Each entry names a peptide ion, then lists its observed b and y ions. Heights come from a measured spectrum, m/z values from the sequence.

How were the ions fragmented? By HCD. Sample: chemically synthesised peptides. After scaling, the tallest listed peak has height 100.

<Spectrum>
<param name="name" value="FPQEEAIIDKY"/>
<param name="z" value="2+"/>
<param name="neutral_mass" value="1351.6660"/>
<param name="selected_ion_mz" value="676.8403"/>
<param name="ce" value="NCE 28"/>
<mass_to_charge>182.081 245.128 310.176 373.187 425.203 502.230 538.287 554.780 586.303 603.306 631.272 651.371 702.309 722.408 815.393 851.451 928.477 980.494 1043.504 1108.552 1171.599 1205.605</mass_to_charge>
<I>6 11 19 5 18 6 14 5 2 100 7 5 12 7 23 7 11 12 17 14 2 4</I>
<ann>"y1" "b2" "y2" "b3" "y3" "b4" "y4" "y9^2+" "b10^2+" "y10^2+" "b5" "y5" "b6" "y6" "b7" "y7" "b8" "y8" "b9" "y9" "b10" "y10"</ann>
</Spectrum>

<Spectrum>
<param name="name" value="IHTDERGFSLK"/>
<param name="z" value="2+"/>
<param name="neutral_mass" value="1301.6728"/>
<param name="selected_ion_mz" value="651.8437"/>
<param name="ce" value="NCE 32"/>
<mass_to_charge>147.113 251.150 260.197 347.229 352.198 467.225 522.249 526.772 551.319 578.791 595.302 596.267 707.420 836.462 951.489 956.458 1043.490 1052.537 1156.575 1189.596</mass_to_charge>
<I>24 81 8 4 10 7 24 3 3 13 100 3 3 30 19 4 7 100 10 4</I>
<ann>"y1" "b2" "y2" "y3" "b3" "b4" "b9^2+" "y9^2+" "y5" "b10^2+" "y10^2+" "b5" "y6" "y7" "y8" "b8" "b9" "y9" "b10" "y10"</ann>
</Spectrum>

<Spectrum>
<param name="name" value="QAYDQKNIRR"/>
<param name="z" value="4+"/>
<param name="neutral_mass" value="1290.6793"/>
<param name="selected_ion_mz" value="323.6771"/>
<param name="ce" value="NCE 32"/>
<mass_to_charge>175.119 200.103 222.656 272.172 279.677 310.514 331.220 343.725 364.868 407.754 444.304 465.267 546.799 558.347 686.442</mass_to_charge>
<I>100 3 14 8 69 3 5 57 4 89 4 95 22 9 5</I>
<ann>"y1" "b2" "y3^2+" "y6^3+" "y4^2+" "y7^3+" "y2" "y5^2+" "y8^3+" "y6^2+" "y3" "y7^2+" "y8^2+" "y4" "y5"</ann>
</Spectrum>

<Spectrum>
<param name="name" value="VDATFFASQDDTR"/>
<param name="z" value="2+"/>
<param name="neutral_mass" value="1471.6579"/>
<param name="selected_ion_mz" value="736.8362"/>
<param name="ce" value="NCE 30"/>
<mass_to_charge>175.119 215.103 276.167 286.140 387.187 391.194 470.212 506.221 534.256 543.746 634.279 681.324 721.311 792.348 939.417 1086.485 1187.533 1258.570 1373.597</mass_to_charge>
<I>6 35 39 22 15 10 2 6 5 2 12 2 51 77 100 51 17 8 4</I>
<ann>"y1" "b2" "y2" "b3" "b4" "y3" "y8^2+" "y4" "b5" "y9^2+" "y5" "b6" "y6" "y7" "y8" "y9" "y10" "y11" "y12"</ann>
</Spectrum>

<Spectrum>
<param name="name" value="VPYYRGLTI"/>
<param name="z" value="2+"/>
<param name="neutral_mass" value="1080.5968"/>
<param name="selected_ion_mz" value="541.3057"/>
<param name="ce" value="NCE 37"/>
<mass_to_charge>132.102 197.128 233.150 491.771 559.356 722.420 736.378 849.462 885.483 950.509 982.536</mass_to_charge>
<I>14 7 10 17 5 60 3 2 100 1 48</I>
<ann>"y1" "b2" "y2" "y8^2+" "y5" "y6" "b6" "b7" "y7" "b8" "y8"</ann>
</Spectrum>

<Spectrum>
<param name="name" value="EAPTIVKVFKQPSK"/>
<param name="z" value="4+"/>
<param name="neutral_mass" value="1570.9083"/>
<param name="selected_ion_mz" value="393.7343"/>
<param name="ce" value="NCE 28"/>
<mass_to_charge>147.113 166.102 201.087 234.145 278.501 294.179 331.198 354.222 367.713 371.894 391.917 417.248 425.599 457.950 459.256 481.295 530.829 587.371 637.895 734.420 833.488 961.583 1060.651</mass_to_charge>
<I>9 4 4 6 3 7 27 2 9 3 4 11 11 100 4 16 27 27 41 13 9 3 2</I>
<ann>"y1" "y3^2+" "b2" "y2" "y7^3+" "y5^2+" "y3" "y9^3+" "y6^2+" "b10^3+" "y10^3+" "y7^2+" "y11^3+" "y12^3+" "y4" "y8^2+" "y9^2+" "y10^2+" "y11^2+" "y6" "y7" "y8" "y9"</ann>
</Spectrum>

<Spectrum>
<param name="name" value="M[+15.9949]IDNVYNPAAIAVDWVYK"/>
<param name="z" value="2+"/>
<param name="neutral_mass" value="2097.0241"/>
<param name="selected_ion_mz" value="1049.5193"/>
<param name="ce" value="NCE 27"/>
<mass_to_charge>147.113 261.127 310.176 376.154 409.245 490.197 589.265 595.324 616.837 710.351 752.328 809.419 866.371 880.456 963.424 993.540 1034.461 1064.578 1105.498 1135.615 1218.582 1232.667 1346.710 1503.715 1509.774 1608.842 1722.885 1837.912</mass_to_charge>
<I>3 17 17 15 9 26 85 18 2 22 16 12 18 39 2 18 2 16 6 7 5 100 37 1 57 7 3 5</I>
<ann>"y1" "b2" "y2" "b3" "y3" "b4" "b5" "y4" "y11^2+" "y5" "b6" "y6" "b7" "y7" "b8" "y8" "b9" "y9" "b10" "y10" "b11" "y11" "y12" "b14" "y13" "y14" "y15" "y16"</ann>
</Spectrum>

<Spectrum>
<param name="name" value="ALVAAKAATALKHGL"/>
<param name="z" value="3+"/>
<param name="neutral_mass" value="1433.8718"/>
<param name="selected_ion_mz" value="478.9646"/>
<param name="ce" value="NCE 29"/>
<mass_to_charge>132.102 185.128 189.123 284.197 319.703 326.182 355.234 454.277 505.311 540.830 567.361 576.348 625.403 625.883 638.398 682.425 696.440 739.446 797.488 810.483 881.520 1009.615</mass_to_charge>
<I>2 41 2 8 2 19 1 7 12 19 12 67 2 100 7 5 2 8 3 10 13 1</I>
<ann>"y1" "b2" "y2" "b3" "y6^2+" "y3" "b4" "y4" "y10^2+" "y11^2+" "y5" "y12^2+" "b7" "y13^2+" "y6" "y14^2+" "b8" "y7" "b9" "y8" "y9" "y10"</ann>
</Spectrum>

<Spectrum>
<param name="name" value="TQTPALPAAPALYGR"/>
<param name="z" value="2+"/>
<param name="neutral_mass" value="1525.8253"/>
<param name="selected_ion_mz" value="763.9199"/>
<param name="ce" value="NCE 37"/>
<mass_to_charge>175.119 230.114 232.140 331.161 395.204 458.256 499.251 508.288 676.378 747.415 818.452 915.505 1028.589 1099.626 1196.679 1297.726</mass_to_charge>
<I>3 29 1 8 2 3 1 1 15 6 5 100 9 6 36 5</I>
<ann>"y1" "b2" "y2" "b3" "y3" "y9^2+" "b5" "y4" "y6" "y7" "y8" "y9" "y10" "y11" "y12" "y13"</ann>
</Spectrum>

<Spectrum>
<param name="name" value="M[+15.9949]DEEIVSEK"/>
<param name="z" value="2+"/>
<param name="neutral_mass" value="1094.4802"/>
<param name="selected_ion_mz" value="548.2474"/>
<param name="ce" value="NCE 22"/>
<mass_to_charge>147.113 263.070 276.155 363.187 392.112 417.216 462.256 521.155 575.340 634.239 704.383 733.307 820.339 833.425 948.452</mass_to_charge>
<I>14 59 12 100 32 2 71 32 42 32 57 26 4 59 30</I>
<ann>"y1" "b2" "y2" "y3" "b3" "y7^2+" "y4" "b4" "y5" "b5" "y6" "b6" "b7" "y7" "y8"</ann>
</Spectrum>

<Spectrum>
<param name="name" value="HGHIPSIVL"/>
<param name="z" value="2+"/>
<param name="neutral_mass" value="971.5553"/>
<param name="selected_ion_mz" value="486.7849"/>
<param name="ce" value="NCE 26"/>
<mass_to_charge>132.102 231.170 271.645 315.161 332.147 371.703 421.238 445.231 528.339 542.283 629.315 742.399 841.468</mass_to_charge>
<I>12 42 3 22 5 82 56 41 11 1 23 100 20</I>
<ann>"y1" "y2" "b5^2+" "b6^2+" "b3" "b7^2+" "b8^2+" "b4" "y5" "b5" "b6" "b7" "b8"</ann>
</Spectrum>

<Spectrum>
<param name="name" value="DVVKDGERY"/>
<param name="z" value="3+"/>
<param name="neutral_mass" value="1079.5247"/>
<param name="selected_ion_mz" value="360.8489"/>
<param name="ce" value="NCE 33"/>
<mass_to_charge>182.081 215.103 338.182 384.188 433.722 467.225 524.246 639.273 767.368</mass_to_charge>
<I>7 5 11 18 2 5 48 100 8</I>
<ann>"y1" "b2" "y2" "y6^2+" "y7^2+" "y3" "y4" "y5" "y6"</ann>
</Spectrum>

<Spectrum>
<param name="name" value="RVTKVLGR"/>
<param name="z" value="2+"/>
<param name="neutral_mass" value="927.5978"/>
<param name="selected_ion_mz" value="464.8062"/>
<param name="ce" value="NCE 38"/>
<mass_to_charge>175.119 232.140 345.224 386.756 444.293 485.319 572.388 584.388 673.436 697.472 754.493 772.504</mass_to_charge>
<I>100 8 8 7 12 11 11 11 42 6 18 42</I>
<ann>"y1" "y2" "y3" "y7^2+" "y4" "b4" "y5" "b5" "y6" "b6" "b7" "y7"</ann>
</Spectrum>